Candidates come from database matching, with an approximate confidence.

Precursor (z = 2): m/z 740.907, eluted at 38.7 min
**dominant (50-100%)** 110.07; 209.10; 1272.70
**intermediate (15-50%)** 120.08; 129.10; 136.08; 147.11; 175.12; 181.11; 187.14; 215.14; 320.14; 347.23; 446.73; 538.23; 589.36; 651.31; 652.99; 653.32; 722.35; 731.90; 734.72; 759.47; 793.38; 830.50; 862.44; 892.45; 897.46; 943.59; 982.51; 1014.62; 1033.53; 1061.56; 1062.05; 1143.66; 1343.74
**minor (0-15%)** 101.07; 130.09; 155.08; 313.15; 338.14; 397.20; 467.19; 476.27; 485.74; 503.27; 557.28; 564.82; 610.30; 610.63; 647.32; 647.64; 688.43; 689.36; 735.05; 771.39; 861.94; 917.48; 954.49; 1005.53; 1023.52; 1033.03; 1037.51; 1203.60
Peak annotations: imm(H) at 110.07; b2 at 209.10; y12 at 1272.70; b9 at 892.45; b8 at 793.38; y13 at 1343.74; y1-H2O at 129.10; a2 at 181.11; y1 at 147.11; precursor-H2O++ at 731.90; y8 at 830.50; y11 at 1143.66; b6 at 651.31; y10 at 1014.62; b7 at 722.35; b5 at 538.23; b3-H2O at 320.14; y9 at 943.59; y5 at 589.36; y3 at 347.23; b9++ at 446.73; y7 at 759.47; b4 at 467.19; b3 at 338.14; b12-H2O at 1203.60; y4 at 476.27; y1-NH3 at 130.09; b10 at 1005.53; b8++ at 397.20; y6 at 688.43; b10++ at 503.27
Possible identities:
  HAEEALAAVLESIK (very strong)
Chemical formula: C65H109N17O22
Calculated monoisotopic mass: 1479.7933 Da
Explained intensity: 60%
Bonds covered: 12 of 13
Measured neutral mass: 1479.799 Da
Order taken from the database: S12-I13

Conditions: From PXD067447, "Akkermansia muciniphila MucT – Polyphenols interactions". The sample was taken from Akkermansia muciniphila ATCC BAA-835. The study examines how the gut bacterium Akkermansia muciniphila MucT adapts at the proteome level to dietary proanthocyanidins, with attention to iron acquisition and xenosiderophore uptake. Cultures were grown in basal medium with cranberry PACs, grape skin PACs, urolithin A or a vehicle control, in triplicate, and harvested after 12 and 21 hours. Peptides were generated by digestion with trypsin. The peptide ions were fragmented by HCD; the mass spectrometer was Orbitrap Exploris 480.